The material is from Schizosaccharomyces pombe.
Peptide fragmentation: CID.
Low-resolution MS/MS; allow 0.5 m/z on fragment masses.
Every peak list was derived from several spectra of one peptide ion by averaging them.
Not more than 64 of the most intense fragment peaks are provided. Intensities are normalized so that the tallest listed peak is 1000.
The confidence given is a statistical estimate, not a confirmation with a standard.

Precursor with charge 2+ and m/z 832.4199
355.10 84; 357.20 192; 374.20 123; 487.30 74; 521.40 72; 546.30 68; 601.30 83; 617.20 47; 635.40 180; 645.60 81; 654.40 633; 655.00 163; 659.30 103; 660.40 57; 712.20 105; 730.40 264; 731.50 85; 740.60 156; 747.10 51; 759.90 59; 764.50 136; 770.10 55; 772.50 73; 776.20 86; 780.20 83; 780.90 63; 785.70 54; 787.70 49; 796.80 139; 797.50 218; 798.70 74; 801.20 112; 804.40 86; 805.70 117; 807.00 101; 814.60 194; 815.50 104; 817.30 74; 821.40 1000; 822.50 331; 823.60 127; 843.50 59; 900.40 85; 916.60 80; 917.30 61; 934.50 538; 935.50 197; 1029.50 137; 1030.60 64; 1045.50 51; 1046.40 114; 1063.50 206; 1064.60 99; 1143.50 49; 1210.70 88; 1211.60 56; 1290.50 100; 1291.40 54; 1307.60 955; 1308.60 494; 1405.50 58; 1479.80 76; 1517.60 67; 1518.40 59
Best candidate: LAGDPFELGENFNLK
Confidence: 99%
Modified residues: none
Protein: Brefeldin A resistance protein (bfr1, P41820)
Location: 99-113
Species: Schizosaccharomyces pombe
Residues the ladder does not order: G3-D4, N13-L14
Labelled peaks: y3 at 374.20 | y4 at 521.40 | y5 at 635.40 | y6 at 764.50 | y7 at 821.40 | y8 at 934.50 | y9 at 1063.50 | y10 at 1210.70 | y11 at 1307.60 | y11++ at 654.40 | y13 at 1479.80 | y13++ at 740.60 | y14++ at 776.20 | b4 at 357.20 | b6 at 601.30 | b7 at 730.40 | b8 at 843.50 | b9 at 900.40 | b10 at 1029.50 | b11 at 1143.50 | b14 at 1517.60 | y7-NH3 at 804.40 | y8-H2O at 916.60 | y9-H2O at 1045.50 | y12++ or b7-H2O at 712.20 | b7 isotope at 731.50 | y7 isotope at 822.50 | y8 isotope at 935.50 | b10 isotope at 1030.60 | y9 isotope at 1064.60 | y10 isotope at 1211.60 | y11 isotope at 1308.60 | b14 isotope at 1518.40